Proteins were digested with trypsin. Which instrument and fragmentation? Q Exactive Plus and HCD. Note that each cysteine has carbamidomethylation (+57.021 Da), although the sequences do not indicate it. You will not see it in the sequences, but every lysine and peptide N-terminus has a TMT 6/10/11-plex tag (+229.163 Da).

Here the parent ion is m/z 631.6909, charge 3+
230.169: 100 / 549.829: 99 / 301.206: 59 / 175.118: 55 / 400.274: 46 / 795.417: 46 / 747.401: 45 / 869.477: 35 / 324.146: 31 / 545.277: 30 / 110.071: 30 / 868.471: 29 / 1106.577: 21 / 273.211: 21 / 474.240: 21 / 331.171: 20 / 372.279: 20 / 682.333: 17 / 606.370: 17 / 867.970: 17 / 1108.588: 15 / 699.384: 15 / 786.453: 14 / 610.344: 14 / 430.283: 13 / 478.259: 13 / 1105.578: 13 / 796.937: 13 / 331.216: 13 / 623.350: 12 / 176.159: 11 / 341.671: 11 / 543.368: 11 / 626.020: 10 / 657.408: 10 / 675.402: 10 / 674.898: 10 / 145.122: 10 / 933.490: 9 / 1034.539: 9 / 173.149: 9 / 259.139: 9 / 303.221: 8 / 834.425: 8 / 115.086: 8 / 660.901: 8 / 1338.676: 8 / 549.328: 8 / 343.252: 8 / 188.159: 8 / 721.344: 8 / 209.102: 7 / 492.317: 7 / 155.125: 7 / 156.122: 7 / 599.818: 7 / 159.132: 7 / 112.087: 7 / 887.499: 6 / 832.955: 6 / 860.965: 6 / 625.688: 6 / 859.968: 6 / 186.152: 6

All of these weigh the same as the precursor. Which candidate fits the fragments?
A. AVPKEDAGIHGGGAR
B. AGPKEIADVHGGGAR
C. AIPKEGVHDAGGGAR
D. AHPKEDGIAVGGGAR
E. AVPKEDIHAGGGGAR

E = AVPKEDIHAGGGGAR. Count of matched b and y ions: 9 for A, 4 for B, 4 for C, 4 for D and 14 for E.

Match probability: 0.99
What each peak is:
m/z 230.169: intact tag
m/z 549.829: b6^2
m/z 301.206: b1
m/z 175.118: y1
m/z 400.274: b2
m/z 795.417: y9
m/z 747.401: y13^2
m/z 545.277: y7
m/z 110.071: Imm-H
m/z 273.211: a1
m/z 474.240: y6
m/z 372.279: a2
m/z 682.333: y8
m/z 606.370: b7^2
m/z 699.384: internal PKED
m/z 796.937: y14^2
m/z 341.671: y8^2
m/z 626.020: parent-NH3^3
m/z 675.402: b8^2 13C
m/z 674.898: b8^2
m/z 209.102: internal HA
m/z 492.317: b5^2
m/z 112.087: Imm-R-NH3
m/z 625.688: parent-H2O^3